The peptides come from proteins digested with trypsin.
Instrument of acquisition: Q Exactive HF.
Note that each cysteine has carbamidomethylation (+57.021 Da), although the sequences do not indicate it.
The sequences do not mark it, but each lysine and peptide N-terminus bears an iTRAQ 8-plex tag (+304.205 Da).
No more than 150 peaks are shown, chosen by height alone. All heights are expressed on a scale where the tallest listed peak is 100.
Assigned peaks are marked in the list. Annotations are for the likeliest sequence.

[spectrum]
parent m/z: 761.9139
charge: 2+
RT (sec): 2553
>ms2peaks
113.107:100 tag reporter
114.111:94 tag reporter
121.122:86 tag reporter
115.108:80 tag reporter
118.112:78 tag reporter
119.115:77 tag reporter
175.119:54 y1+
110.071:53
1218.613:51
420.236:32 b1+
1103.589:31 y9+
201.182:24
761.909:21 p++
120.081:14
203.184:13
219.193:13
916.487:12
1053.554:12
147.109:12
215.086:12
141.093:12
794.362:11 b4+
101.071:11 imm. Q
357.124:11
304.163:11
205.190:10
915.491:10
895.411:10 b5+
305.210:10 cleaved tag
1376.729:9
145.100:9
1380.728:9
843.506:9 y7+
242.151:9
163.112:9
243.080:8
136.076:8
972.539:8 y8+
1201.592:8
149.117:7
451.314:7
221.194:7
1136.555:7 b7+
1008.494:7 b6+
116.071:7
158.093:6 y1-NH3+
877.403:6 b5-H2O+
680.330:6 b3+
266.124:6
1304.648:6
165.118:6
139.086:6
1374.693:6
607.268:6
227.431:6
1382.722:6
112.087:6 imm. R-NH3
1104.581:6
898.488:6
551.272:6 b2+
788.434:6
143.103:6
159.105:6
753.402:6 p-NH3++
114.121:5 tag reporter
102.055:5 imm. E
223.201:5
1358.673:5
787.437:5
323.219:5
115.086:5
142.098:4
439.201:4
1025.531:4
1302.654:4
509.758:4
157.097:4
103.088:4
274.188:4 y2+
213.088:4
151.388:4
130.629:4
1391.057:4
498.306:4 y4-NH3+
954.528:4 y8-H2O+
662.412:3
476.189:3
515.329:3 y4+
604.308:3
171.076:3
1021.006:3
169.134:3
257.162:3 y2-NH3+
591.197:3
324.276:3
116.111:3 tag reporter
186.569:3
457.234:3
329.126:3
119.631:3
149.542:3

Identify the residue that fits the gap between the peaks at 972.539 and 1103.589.
It works out to 131.050, which fits methionine (M) (residue mass 131.040).

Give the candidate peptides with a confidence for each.
* DMENTLQLVR | 99%

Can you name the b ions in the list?
b1, b2, b3, b4, b5, b6 and b7.

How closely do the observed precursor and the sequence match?
The error is +0.3 ppm relative to the theoretical m/z of 761.9137.

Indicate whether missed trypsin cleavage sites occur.
No missed cleavages.